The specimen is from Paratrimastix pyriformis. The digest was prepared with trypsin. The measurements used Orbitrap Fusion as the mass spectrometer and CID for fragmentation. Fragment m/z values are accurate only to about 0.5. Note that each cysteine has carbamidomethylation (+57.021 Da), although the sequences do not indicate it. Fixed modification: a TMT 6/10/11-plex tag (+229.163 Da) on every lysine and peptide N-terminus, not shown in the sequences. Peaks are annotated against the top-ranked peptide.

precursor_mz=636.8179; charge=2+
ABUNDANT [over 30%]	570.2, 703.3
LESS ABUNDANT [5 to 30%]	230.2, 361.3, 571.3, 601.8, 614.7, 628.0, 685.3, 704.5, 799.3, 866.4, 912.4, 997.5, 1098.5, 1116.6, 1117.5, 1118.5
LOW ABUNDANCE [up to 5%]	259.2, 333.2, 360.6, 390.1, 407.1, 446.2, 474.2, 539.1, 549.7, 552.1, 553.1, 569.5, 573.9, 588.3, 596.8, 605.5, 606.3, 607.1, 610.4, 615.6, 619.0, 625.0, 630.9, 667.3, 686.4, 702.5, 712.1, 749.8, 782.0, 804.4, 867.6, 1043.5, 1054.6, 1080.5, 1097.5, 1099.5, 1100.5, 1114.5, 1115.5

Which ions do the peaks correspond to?
570.2,y4+
799.3,y6+ +ND
912.4,y7+ +L
361.3,b1+ +M
474.2,b2+ +L
588.3,b3+ +N
703.3,b4+ +D
866.4,b5+ +Y
997.5,b6+ +M
1098.5,b7+ +T
259.2,y2-NH3+
390.1,y3-NH3+
553.1,y4-NH3+
1080.5,b7-H2O+
333.2,a1+
628.0,parent-H2O++
867.6,b5+ 13C
1099.5,b7+ 13C

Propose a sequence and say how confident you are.
MLNDYMTR
Estimated probability: 99%

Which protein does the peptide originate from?
NAD+ synthase (PAPYR_668, A0ABQ8UYM3), residues 34 to 41.